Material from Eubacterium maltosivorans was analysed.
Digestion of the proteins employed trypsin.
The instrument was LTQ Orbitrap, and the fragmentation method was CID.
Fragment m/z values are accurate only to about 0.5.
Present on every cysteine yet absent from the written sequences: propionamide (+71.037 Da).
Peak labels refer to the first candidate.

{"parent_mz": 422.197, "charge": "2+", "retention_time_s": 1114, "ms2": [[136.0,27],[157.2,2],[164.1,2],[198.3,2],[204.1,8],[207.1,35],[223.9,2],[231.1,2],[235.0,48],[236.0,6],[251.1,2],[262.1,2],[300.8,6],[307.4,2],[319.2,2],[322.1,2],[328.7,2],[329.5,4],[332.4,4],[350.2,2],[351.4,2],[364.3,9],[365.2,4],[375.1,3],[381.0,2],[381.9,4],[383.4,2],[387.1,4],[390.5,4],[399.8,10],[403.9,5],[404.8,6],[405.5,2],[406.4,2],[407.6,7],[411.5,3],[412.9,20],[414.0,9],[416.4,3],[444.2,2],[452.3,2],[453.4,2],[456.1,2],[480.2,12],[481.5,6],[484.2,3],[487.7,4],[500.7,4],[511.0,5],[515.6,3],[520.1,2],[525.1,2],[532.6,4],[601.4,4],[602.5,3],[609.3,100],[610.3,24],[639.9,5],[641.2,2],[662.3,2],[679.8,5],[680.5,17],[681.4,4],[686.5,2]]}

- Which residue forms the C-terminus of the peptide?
  That is lysine (K).

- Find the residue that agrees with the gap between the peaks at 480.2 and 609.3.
  They sit 129.1 apart, and that matches glutamate (E) (residue mass 129.0).

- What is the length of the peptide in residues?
  Its length is 7 residues.

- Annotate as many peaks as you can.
  204.1 y2+, 207.1 a2+, 235.0 b2+, 364.3 b3+, 412.9 p-H2O++, 480.2 y4+, 511.0 b4+, 609.3 y5+, 610.3 y5+ isotope, 680.5 y6+, 681.4 y6+ isotope

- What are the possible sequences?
  1. YAEFEGK | probable